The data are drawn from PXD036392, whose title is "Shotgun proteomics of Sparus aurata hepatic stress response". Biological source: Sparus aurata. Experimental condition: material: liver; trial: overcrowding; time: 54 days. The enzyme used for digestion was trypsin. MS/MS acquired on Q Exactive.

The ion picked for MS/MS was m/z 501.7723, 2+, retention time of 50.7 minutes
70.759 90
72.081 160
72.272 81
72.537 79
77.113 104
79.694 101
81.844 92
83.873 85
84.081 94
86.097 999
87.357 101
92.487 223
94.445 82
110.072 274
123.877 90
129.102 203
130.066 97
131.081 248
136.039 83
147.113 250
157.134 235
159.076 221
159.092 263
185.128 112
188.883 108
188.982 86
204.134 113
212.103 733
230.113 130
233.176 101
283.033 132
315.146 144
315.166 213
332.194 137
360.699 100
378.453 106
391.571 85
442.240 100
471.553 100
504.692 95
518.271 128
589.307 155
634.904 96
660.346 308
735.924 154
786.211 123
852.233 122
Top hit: KADQVAWGK [0.65]
Precursor neutral mass: 1001.530 Da
Matched peaks: 72.081 is V immonium, 84.081 is K-NH3 immonium, 129.102 is y1-H2O, 147.113 is y1, 159.092 is W immonium, 204.134 is y2, 315.166 is b3